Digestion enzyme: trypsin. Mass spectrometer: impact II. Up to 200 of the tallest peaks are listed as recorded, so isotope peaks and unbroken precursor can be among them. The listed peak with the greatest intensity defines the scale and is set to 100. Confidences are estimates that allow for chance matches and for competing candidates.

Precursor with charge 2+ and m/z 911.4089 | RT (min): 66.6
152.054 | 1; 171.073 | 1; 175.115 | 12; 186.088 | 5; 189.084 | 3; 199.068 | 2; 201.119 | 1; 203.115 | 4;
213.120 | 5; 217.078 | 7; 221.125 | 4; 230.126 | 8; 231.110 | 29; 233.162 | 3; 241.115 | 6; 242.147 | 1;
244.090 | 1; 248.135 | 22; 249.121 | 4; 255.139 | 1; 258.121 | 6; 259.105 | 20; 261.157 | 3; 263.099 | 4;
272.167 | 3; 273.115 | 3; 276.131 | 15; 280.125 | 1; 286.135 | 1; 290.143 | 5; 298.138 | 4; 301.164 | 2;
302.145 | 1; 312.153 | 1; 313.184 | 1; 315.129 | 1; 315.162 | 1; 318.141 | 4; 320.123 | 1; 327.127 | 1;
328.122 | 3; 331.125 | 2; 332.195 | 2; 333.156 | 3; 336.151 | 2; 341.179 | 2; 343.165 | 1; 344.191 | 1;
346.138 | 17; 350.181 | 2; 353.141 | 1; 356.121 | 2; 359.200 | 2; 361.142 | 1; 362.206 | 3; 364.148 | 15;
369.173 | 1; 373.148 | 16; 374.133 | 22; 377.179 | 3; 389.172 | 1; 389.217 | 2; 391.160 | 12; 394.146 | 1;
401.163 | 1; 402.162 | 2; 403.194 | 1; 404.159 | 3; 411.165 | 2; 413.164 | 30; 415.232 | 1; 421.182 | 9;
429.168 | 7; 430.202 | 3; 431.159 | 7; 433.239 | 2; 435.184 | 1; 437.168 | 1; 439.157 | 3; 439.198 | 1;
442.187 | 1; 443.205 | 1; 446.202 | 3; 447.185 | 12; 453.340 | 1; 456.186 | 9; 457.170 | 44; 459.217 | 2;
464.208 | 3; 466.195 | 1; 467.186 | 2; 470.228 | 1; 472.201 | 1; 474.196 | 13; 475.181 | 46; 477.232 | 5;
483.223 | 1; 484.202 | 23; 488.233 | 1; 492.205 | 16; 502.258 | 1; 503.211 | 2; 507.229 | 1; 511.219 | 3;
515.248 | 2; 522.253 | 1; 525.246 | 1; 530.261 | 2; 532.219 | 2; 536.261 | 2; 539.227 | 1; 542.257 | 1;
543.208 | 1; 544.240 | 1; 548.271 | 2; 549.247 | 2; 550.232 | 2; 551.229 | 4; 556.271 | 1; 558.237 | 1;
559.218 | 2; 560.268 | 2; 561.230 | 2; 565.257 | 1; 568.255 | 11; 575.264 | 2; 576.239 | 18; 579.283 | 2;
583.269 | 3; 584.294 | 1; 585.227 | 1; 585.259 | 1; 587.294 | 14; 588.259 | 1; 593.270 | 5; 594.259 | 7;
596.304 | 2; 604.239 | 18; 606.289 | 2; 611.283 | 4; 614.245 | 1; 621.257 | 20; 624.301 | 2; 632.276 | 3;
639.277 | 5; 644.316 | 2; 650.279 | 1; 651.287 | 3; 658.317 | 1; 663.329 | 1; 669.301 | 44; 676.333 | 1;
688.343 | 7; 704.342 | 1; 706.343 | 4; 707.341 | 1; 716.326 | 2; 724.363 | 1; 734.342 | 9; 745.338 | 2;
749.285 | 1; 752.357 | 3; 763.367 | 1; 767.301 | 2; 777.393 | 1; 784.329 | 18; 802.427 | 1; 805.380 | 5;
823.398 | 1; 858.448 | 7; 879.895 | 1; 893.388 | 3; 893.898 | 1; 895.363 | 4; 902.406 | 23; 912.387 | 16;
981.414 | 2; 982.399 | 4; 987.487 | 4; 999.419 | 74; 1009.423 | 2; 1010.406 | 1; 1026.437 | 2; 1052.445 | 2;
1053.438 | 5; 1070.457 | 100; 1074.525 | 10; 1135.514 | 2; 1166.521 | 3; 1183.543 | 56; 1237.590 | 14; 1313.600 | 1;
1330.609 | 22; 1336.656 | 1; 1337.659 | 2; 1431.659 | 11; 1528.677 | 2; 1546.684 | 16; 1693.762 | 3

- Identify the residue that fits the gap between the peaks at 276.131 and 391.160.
  Gap of 115.029 observed, consistent with residue mass 115.027 for aspartate (D).

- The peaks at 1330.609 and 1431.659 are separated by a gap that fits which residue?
  The interval measures 101.050 and matches threonine (T), residue mass 101.048.

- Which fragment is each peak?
  y1 175.115 | y2 290.143 | y3 421.182 | y4 568.255 | y5 669.301 | y6 784.329 | y8 999.419 | y9 1070.457 | y10 1183.543 | y11 1330.609 | y12 1431.659 | y12^2 716.326 | y13 1546.684 | y14 1693.762 | b2 276.131 | b3 391.160 | b4 492.205 | b5 639.277 | b6 752.357 | b7 823.398 | y2-17 273.115 | y3-17 404.159 | y4-17 551.229 | y5-18 651.287 | y6-17 767.301 | y7-17 895.363 | y8-18 981.414 | y8-17 982.399 | y9-18 1052.445 | y9-17 1053.438 | y10-17 1166.521 | y10-18^2 583.269 | y11-17 1313.600 | y13-18 1528.677 | b2-18 258.121 | b2-17 259.105 | b3-18 373.148 | b3-17 374.133 | b4-18 474.196 | b4-17 475.181 | b5-18 621.257 | b6-18 734.342 | b7-18 805.380 | b8-17 893.388 | b10-18 1135.514 | a2 248.135 | a5 611.283 | a6 724.363 | precursor-18^2 902.406 | int TF 249.121 | int SQD 331.125 | int FLA 332.195 | int FDT-18 346.138 | int TFL 362.206 | int FDT 364.148 | int ASQD 402.162 | int DTFL 477.232 | int FDTF 511.219

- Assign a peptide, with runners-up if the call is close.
  QFDTFLASQDTFMDR
Confidence: high

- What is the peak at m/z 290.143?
  Assignment for m/z 290.143: y2, i.e. the last 2 residues (DR), charge 1+.

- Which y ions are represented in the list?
  y1, y2, y3, y4, y5, y6, y8, y9, y10, y11, y12, y13 and y14.

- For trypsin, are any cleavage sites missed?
  No site was missed.